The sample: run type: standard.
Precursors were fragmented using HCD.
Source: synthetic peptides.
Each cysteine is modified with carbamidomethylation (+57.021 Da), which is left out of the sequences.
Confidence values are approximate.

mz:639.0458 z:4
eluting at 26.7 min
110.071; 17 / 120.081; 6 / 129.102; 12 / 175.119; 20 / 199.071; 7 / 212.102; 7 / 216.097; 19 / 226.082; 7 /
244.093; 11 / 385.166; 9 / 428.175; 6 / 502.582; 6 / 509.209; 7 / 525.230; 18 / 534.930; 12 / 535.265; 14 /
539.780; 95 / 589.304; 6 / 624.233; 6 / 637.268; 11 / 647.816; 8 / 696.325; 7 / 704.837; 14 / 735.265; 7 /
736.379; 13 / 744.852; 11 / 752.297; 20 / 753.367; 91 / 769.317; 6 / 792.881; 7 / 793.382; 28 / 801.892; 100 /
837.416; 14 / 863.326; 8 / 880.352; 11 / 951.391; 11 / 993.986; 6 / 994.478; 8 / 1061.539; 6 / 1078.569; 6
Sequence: NEADHGQQAPPNTDWRFSQAQR
Match confidence: 0.99
Molecular formula: C107H157N37O37; Mass error: -0.0 ppm; Matched intensity: 91%; Neutral mass: 2552.154 Da
Peak labels:
* 110.07 = immonium H
* 120.08 = immonium F
* 175.12 = y1+
* 212.10 = internal PN
* 216.10 = a2+
* 226.08 = b2-H2O+
* 244.09 = b2+
* 428.18 = internal PNTD
* 502.58 = y12+++
* 525.23 = internal PPNTD
* 534.93 = y13+++
* 535.27 = y13+++ isotope
* 539.78 = y8++
* 589.30 = y5+
* 624.23 = b6+
* 647.82 = y10++
* 696.33 = y11-NH3++
* 704.84 = y11++
* 735.27 = b7-NH3+
* 736.38 = y6+
* 744.85 = y12-NH3++
* 752.30 = b7+
* 753.37 = y12++
* 792.88 = y13-H2O++
* 793.38 = y13-NH3++
* 801.89 = y13++
* 837.42 = y14++
* 863.33 = b8-NH3+
* 880.35 = b8+
* 951.39 = b9+
* 993.99 = y17++
* 1061.54 = y8-NH3+
* 1078.57 = y8+